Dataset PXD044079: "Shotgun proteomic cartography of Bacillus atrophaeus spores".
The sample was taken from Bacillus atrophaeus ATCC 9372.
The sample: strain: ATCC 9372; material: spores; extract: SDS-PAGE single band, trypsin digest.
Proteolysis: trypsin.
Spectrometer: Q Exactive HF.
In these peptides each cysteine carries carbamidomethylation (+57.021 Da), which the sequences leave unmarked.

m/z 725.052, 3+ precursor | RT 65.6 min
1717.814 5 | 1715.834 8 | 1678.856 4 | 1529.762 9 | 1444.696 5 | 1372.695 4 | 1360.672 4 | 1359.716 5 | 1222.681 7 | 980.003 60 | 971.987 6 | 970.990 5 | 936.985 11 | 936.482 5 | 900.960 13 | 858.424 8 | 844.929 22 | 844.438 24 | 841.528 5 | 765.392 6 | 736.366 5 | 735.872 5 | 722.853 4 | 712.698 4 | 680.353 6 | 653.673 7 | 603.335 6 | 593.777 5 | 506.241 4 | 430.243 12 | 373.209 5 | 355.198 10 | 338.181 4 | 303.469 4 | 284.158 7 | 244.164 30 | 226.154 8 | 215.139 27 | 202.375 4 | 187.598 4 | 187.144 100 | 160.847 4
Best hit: TLSAIAEQHHDEKGLIWPK - 0.99
Mods: none; Elemental formula: C98H153N27O29; Matched intensity: 74%; Cleavages seen: 9 of 18; Species: Bacillus atrophaeus; Stretches of unproven order: T1-L2, A6-Q8, H10-E12, K13-I16, P18-K19
What each peak is: 244.164 (y2), 430.243 (y3), 841.528 (y7), 1222.681 (y10), 1359.716 (y11), 680.353 (y11++), 844.438 (y14++), 900.960 (y15++), 936.482 (y16++), 980.003 (y17++), 653.673 (y17+++), 215.139 (b2), 373.209 (b4), 226.154 (y2-H2O), 735.872 (y12-NH3++), 970.990 (y17-H2O++), 284.158 (b3-H2O), 355.198 (b4-H2O), 593.777 (b11-NH3++), 187.144 (a2), 936.985 (y16++ 13C)